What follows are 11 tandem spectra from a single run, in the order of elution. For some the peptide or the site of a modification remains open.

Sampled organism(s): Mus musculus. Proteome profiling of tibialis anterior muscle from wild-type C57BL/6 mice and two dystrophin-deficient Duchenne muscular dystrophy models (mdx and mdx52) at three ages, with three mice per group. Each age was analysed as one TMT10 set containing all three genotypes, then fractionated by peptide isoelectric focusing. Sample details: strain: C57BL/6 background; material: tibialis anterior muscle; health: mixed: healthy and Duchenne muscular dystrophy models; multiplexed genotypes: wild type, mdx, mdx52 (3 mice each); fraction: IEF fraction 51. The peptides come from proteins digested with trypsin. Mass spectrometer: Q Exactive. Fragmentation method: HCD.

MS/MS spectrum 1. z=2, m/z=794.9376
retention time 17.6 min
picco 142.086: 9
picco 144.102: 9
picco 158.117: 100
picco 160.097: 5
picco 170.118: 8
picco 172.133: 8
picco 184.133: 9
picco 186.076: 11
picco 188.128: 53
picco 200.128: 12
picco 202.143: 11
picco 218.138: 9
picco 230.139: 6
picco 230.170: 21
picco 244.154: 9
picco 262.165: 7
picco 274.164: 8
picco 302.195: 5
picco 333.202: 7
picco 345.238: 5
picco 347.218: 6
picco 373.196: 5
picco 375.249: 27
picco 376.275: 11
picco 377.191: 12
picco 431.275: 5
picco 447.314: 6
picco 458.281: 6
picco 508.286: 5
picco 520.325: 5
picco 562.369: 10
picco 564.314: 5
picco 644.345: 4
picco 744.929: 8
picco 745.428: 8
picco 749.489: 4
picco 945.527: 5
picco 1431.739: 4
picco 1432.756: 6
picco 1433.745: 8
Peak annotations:
230.170 → intact tag
376.275 → y1
447.314 → y2
458.281 → b1
945.527 → y7
644.345 → b3
Call: [TMT6plex]-K[Succinyl]GEGAQNQAK[TMT6plex] (low)

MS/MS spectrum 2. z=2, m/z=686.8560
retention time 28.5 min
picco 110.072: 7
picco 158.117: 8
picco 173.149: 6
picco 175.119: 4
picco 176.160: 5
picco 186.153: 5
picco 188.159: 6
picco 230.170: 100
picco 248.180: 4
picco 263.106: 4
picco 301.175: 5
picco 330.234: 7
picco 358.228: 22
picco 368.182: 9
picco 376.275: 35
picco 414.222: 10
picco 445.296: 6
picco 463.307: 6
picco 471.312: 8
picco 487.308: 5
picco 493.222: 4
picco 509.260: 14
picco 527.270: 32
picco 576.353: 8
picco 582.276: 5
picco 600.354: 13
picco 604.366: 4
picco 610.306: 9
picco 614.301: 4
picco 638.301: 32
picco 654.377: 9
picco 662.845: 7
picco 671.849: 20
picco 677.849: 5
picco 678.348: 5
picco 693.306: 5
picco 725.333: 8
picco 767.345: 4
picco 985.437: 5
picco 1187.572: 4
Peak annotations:
230.170 → intact tag
376.275 → y1
638.301 → b3
358.228 → b1
610.306 → a3
471.312 → b2
330.234 → a1
678.348 → parent-18^2 iso1
677.849 → parent-18^2
767.345 → b4
Call: [TMT6plex]-QLEEETK[TMT6plex] plus a calcium ion in place of two protons (+37.947 Da), site not determined (fairly high)

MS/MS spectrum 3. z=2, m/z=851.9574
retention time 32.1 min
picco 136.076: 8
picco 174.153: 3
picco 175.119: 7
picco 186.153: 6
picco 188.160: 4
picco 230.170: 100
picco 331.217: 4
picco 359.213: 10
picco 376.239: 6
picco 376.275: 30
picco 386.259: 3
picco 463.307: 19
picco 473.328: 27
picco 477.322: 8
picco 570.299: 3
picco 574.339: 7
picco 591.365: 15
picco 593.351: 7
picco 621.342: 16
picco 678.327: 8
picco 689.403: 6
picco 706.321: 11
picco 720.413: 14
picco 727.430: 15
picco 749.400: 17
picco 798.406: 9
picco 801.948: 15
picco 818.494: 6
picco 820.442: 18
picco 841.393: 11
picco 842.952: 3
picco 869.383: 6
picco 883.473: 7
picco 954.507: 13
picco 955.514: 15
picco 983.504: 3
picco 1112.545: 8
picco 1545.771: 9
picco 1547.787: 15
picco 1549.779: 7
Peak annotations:
230.170 → intact tag
376.275 → y1
463.307 → y2
820.442 → b4
749.400 → b3
621.342 → b2
955.514 → a5
591.365 → y3
720.413 → y4
954.507 → y6
1112.545 → b6
136.076 → immonium Y
593.351 → a2
883.473 → y5
574.339 → y3-17
842.952 → parent-18^2
983.504 → b5
Call: [TMT6plex]-YK[Succinyl]QAYEQSK[TMT6plex] (fairly high)
Modifications: a TMT 6/10/11-plex tag on the N-terminus, succinylation on K2 and a TMT 6/10/11-plex tag on K9
Monoisotopic mass: 1701.8979 Da

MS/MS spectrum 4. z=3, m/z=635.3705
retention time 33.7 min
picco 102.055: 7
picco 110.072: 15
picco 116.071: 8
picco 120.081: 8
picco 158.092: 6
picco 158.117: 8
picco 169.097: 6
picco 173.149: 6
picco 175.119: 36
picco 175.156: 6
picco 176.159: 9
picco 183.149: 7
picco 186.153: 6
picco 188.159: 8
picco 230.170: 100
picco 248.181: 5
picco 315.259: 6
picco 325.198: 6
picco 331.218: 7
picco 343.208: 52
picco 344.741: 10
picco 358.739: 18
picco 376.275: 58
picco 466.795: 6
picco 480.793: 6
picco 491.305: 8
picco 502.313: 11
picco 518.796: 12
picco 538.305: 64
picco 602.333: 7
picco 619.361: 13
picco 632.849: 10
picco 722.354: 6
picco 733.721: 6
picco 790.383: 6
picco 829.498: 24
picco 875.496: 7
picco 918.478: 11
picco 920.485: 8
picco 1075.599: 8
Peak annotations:
230.170 → intact tag
538.305 → b5^2
376.275 → y1
829.498 → y5
358.739 → b2^2
619.361 → y3
1075.599 → b5
491.305 → y2
102.055 → immonium E
602.333 → y3-17
480.793 → b4^2
Call: [TMT6plex]-K[TMT6plex]EE[Methyl]TDPLQDK[TMT6plex] (medium)

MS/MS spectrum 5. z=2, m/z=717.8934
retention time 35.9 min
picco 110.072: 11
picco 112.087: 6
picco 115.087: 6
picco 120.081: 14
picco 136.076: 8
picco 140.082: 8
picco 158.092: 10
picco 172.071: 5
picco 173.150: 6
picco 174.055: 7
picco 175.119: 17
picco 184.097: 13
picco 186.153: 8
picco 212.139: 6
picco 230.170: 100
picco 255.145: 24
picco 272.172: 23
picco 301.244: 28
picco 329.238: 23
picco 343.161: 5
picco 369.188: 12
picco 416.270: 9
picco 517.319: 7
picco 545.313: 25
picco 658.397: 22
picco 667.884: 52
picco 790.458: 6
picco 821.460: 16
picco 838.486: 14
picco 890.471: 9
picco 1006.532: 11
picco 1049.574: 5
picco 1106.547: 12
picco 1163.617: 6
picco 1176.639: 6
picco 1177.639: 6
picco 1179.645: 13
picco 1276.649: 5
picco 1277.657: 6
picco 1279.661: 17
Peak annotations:
230.170 → intact tag
301.244 → a1
545.313 → b3
255.145 → y2-17
329.238 → b1
272.172 → y2
658.397 → b4
175.119 → y1
821.460 → b5
1106.547 → y8
369.188 → y3-17
158.092 → y1-17
416.270 → b2
890.471 → y6
136.076 → immonium Y
517.319 → a3
1163.617 → b7
112.087 → immonium R-17
1049.574 → b6
343.161 → K[Succinyl]N internal
Call: [TMT6plex]-VSELYK[Succinyl]NPR (fairly high)
Modifications: a TMT 6/10/11-plex tag on the N-terminus and succinylation on K6
Monoisotopic mass: 1433.7717 Da

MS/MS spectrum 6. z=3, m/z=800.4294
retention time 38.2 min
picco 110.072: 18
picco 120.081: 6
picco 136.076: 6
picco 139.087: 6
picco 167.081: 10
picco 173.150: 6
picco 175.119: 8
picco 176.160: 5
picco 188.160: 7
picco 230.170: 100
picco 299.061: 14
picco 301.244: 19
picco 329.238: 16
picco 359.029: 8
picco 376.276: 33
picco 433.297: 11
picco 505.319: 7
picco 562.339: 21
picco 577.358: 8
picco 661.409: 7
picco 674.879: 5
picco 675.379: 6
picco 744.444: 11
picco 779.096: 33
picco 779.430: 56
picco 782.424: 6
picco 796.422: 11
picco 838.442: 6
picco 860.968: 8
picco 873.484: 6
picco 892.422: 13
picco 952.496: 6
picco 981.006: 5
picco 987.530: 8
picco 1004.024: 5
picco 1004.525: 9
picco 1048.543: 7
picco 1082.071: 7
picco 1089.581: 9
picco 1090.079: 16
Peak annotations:
230.170 → intact tag
779.430 → parent-64^3 iso1
779.096 → parent-64^3
376.276 → y1
562.339 → y3
301.244 → a1
329.238 → b1
892.422 → b5
796.422 → b9^2
744.444 → y5-64
987.530 → y7-64
661.409 → y4
505.319 → y2
675.379 → b7^2 iso1
873.484 → y6-64
674.879 → b7^2
Call: [TMT6plex]-VSW[Dioxidation]EEVK[TMT6plex]NEM[Oxidation]VGEK[TMT6plex] (fairly high)
Modifications: a TMT 6/10/11-plex tag on the N-terminus, dioxidation on W3, a TMT 6/10/11-plex tag on K7, oxidation on M10 and a TMT 6/10/11-plex tag on K14
Monoisotopic mass: 2398.2659 Da

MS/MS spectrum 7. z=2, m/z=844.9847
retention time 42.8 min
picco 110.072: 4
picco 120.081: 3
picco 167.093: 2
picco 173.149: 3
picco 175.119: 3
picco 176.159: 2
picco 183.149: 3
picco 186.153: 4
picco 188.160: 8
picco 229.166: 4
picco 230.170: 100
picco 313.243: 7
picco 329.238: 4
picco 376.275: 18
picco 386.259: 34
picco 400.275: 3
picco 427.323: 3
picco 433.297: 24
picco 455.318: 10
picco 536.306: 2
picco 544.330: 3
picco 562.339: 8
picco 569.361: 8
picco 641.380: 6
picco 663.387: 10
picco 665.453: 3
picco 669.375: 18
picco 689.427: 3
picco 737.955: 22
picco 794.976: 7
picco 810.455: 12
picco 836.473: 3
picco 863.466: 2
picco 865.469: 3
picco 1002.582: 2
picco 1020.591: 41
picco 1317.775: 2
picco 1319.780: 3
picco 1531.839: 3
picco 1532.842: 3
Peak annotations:
230.170 → intact tag
1020.591 → y7
433.297 → y2
669.375 → b3
376.275 → y1
810.455 → y5
663.387 → y4
562.339 → y3
641.380 → a3
120.081 → immonium F
544.330 → y3-18
836.473 → parent-17^2
536.306 → PK[Succinyl]PI internal
1002.582 → y7-18
Call: [TMT6plex]-NPK[Succinyl]PIFTEGK[TMT6plex] (fairly high)
Modifications: a TMT 6/10/11-plex tag on the N-terminus, succinylation on K3 and a TMT 6/10/11-plex tag on K10
Monoisotopic mass: 1687.9551 Da

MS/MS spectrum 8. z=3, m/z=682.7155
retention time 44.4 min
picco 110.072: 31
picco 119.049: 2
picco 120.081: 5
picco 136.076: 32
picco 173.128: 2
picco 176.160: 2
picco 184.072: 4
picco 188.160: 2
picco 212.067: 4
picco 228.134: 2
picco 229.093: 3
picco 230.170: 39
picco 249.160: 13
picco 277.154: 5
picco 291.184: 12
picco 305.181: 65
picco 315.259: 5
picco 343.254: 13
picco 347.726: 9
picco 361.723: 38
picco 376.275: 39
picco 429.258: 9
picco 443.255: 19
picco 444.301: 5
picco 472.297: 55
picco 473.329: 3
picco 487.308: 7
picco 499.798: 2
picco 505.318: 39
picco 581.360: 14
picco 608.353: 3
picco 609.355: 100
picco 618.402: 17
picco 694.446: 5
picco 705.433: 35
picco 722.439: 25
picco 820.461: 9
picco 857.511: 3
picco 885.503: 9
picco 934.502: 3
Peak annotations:
609.355 → b3
305.181 → b3^2
472.297 → b2
230.170 → intact tag
376.275 → y1
505.318 → y2
361.723 → b4^2
705.433 → y4
136.076 → immonium Y
110.072 → immonium H
722.439 → b4
443.255 → b5^2
618.402 → y3
581.360 → a3
343.254 → b1
249.160 → LY-28 internal
885.503 → b5
820.461 → y5
487.308 → y2-18
315.259 → a1
444.301 → a2
277.154 → LY internal
694.446 → a4
934.502 → y6
229.093 → NN internal
857.511 → a5
228.134 → LN internal
499.798 → b6^2
Call: [TMT6plex]-LEHLYLNNN[Deamidated]SIEK[TMT6plex] (high)
Modifications: a TMT 6/10/11-plex tag on the N-terminus, deamidation on N9 and a TMT 6/10/11-plex tag on K13
Monoisotopic mass: 2045.1199 Da

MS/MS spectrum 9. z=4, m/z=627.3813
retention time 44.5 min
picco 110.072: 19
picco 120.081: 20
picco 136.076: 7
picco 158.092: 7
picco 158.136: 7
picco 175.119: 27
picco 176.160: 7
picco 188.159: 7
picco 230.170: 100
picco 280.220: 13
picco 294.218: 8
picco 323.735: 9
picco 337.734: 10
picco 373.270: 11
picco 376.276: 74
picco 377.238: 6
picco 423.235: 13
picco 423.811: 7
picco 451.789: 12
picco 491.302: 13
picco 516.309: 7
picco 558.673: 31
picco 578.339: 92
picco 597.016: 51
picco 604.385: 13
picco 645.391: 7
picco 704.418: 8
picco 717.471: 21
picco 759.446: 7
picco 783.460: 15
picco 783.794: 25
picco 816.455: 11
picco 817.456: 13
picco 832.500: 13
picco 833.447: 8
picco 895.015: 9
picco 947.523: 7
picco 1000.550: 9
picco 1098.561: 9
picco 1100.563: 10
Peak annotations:
230.170 → intact tag
376.276 → y1
597.016 → b10^3
558.673 → b9^3
717.471 → y4
832.500 → y5
491.302 → y2
604.385 → y3
451.789 → b4^2
337.734 → b2^2
895.015 → b10^2
294.218 → b1^2
516.309 → b5^2
947.523 → y6
Call: [TMT6plex]-K[TMT6plex]SVEEGK[TMT6plex]IDDILDK[TMT6plex] as its M+1 isotope (high)
Modifications: a TMT 6/10/11-plex tag on the N-terminus, a TMT 6/10/11-plex tag on K1, a TMT 6/10/11-plex tag on K7 and a TMT 6/10/11-plex tag on K14
Monoisotopic mass: 2504.4873 Da

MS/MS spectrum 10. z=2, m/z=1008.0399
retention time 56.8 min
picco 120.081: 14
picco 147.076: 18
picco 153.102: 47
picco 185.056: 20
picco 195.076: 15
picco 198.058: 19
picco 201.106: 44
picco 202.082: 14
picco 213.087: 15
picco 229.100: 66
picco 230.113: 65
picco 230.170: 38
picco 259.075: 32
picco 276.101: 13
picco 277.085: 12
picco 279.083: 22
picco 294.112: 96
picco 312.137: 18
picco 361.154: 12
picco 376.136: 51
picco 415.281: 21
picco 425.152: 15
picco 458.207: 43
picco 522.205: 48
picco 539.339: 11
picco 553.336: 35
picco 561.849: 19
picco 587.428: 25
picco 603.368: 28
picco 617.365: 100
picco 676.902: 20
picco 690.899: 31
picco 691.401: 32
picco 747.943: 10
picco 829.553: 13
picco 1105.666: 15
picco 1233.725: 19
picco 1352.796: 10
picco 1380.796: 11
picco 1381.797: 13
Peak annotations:
617.365 → b6^2
294.112 → y2
230.113 → y2-64
376.136 → PMM[Oxidation] internal
522.205 → y4
458.207 → y4-64
230.170 → intact tag
691.401 → b7^2 iso1
690.899 → b7^2
587.428 → b1
1233.725 → b6
147.076 → y1
1105.666 → b5
425.152 → y3
120.081 → immonium F
1381.797 → b7 iso1
829.553 → b3
276.101 → y2-18
361.154 → y3-64
277.085 → y2-17
1380.796 → b7
1352.796 → a7
Call: [TMT6plex]-K[TMT6plex]IEFEQFLPMM[Oxidation]Q (high)
Modifications: a TMT 6/10/11-plex tag on the N-terminus, a TMT 6/10/11-plex tag on K1 and oxidation on M11
Monoisotopic mass: 2014.0673 Da

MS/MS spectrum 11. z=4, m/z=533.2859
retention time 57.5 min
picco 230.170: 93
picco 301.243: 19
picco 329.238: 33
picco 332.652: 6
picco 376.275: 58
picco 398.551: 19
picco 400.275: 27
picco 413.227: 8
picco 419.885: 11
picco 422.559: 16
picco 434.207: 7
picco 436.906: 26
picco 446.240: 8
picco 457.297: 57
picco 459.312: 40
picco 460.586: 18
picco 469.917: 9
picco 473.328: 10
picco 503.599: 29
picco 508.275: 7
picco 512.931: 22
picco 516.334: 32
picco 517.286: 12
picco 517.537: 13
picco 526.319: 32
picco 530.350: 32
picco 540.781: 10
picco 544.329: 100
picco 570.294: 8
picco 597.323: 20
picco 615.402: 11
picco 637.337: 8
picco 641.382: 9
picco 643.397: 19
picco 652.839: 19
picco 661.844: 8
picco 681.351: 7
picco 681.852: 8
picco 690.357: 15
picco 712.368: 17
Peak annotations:
544.329 → b4
230.170 → intact tag
376.275 → y1
457.297 → b3
459.312 → y2-64
329.238 → b1
516.334 → a4
526.319 → b4-18
530.350 → y3-64
400.275 → b2
643.397 → b5
301.243 → a1
517.537 → parent-64^4 iso1
517.286 → parent-64^4
615.402 → a5
Call: [TMT6plex]-VAGSVTELIQAAEAM[Oxidation]K[TMT6plex] + a calcium ion in place of two protons (+37.947 Da) (site open) (low)